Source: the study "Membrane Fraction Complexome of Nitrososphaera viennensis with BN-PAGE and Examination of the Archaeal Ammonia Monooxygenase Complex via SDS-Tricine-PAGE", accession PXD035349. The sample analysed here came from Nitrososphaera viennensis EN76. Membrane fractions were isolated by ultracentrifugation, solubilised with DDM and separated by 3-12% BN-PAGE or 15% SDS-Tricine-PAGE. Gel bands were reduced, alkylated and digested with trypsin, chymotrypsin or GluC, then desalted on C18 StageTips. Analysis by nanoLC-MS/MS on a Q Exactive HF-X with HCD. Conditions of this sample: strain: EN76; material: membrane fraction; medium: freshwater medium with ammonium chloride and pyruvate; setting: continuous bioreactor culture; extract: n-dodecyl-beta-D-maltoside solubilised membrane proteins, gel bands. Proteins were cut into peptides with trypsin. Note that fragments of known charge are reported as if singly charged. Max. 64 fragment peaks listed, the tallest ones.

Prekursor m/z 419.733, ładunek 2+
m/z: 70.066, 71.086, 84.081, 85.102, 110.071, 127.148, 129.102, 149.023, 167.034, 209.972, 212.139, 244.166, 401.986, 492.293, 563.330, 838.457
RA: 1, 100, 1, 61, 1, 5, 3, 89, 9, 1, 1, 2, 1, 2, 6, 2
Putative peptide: M[+15.9949]KAAVFR 90%
Formula: C37H63N11O9S
Monoisotopic mass: 837.4531 Da
Backbone bonds with an ion: 2 of 6
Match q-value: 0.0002
Protein: Putative NAD-dependent alcohol dehydrogenase (adh4, A0A060HUC6)
Order not shown by the fragments: M1-K2, A4-R7
Interpreted peaks:
m/z 84.081: immonium K-NH3
m/z 212.139: b2-CH4SO
m/z 492.293: y4
m/z 563.330: y5
m/z 838.457: precursor